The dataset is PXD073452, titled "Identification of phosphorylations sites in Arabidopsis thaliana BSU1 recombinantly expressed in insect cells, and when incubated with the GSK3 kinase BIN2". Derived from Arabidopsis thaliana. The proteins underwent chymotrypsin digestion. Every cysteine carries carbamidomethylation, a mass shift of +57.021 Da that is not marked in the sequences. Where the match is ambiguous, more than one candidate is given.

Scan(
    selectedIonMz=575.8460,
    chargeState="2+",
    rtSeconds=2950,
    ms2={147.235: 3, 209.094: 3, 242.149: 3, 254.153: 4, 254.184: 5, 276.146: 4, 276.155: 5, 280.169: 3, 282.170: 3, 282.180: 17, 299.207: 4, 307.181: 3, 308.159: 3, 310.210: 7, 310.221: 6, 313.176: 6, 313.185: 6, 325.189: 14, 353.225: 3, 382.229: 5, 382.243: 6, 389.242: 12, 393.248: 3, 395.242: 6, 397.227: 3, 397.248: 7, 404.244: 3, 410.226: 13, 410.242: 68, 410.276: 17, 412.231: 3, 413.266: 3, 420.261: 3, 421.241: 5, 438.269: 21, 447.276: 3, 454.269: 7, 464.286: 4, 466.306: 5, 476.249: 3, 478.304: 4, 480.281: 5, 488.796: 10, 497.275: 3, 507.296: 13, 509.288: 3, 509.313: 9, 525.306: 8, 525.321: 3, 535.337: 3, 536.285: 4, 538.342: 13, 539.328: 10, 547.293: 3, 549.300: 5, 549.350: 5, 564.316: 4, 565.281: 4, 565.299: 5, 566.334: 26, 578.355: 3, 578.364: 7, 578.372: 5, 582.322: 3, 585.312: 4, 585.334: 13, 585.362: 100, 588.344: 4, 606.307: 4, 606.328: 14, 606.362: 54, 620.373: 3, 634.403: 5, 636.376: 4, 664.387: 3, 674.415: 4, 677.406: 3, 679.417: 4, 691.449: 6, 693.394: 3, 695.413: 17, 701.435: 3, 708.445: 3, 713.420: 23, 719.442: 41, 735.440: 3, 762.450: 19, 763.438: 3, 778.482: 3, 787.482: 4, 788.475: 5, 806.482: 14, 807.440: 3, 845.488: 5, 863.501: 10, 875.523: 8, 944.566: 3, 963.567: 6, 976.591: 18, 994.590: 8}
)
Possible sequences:
1) GVPAIQPVLSGL, probability 99%
Formula: C53H91N13O15 | Precursor error: +1.5 ppm | Backbone bonds with an ion: 7 of 11 | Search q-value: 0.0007 | Precursor neutral mass: 1149.677 Da | Order not shown by the fragments: G1-V2, P7-V8, S10-L12
Peaks accounted for:
ion	m/z
b3	254.153
y3	276.155
int. PAI	282.180
b4-H2O	307.181
int. PVL	310.210
int. AIQ	313.185
b4	325.189
y4	389.242
int. PVLS	397.248
int. PAIQ	410.242
a5	410.276
b5-H2O	420.261
b5	438.269
int. PVLSG	454.269
int. PAIQP	507.296
b6-NH3	549.300
b6	566.334
y6	585.362
int. PAIQPV	606.362
y7-H2O	695.413
y7	713.420
b8	762.450
b9	875.523
b10-H2O	944.566
y10-H2O	976.591
y10	994.590